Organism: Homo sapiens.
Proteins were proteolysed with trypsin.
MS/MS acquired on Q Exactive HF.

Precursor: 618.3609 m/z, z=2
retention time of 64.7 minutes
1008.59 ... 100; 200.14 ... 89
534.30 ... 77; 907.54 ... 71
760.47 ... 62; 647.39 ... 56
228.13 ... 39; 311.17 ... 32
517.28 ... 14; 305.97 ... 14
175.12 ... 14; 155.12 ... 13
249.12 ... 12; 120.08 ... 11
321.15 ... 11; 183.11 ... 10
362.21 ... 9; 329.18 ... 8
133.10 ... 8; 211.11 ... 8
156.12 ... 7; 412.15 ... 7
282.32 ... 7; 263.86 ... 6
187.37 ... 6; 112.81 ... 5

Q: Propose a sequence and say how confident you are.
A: NLTFLLPVYR (0.99)

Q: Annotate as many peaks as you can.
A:
mz,ion
120.08,immonium F
175.12,y1
200.14,a2
211.11,b2-NH3
228.13,b2
249.12,int. TF
311.17,b3-H2O
321.15,y2-NH3
329.18,b3
362.21,int. LTF
517.28,y4-NH3
534.30,y4
647.39,y5
760.47,y6
907.54,y7
1008.59,y8

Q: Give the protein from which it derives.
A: Solute carrier family 23 member 1 (SLC23A1, Q9UHI7), residues 230 to 239.

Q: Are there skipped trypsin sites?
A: Missed sites: 0.

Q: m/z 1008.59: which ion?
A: m/z 1008.59 is identified as y8, representing the last 8 residues (TFLLPVYR), charge 1+.